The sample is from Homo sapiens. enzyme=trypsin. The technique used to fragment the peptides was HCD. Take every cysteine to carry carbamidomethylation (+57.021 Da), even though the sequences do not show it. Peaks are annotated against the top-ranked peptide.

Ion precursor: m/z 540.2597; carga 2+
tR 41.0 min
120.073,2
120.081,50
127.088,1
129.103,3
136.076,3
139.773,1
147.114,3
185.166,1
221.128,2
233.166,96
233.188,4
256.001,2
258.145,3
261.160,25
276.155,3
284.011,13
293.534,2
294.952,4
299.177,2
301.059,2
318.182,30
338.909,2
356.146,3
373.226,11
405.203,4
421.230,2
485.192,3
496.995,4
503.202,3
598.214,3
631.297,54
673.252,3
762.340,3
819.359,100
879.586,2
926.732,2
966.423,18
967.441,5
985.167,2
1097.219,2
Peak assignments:
120.081	immonium F
129.103	y1-H2O
147.114	y1
233.166	a2
258.145	y2-H2O
261.160	b2
276.155	y2
318.182	b3
356.146	internal PEE
405.203	y3
485.192	internal PEEE
631.297	y5
762.340	y6
819.359	y7
966.423	y8
Interpretation: LFGMPEEEK
Chance of being right: 99%
Modified residues: none | Calculated monoisotopic mass: 1078.5005 Da | Source protein: TBC1 domain family member 9 (TBC1D9, Q6ZT07) | Species: Homo sapiens | Measured neutral mass: 1078.505 Da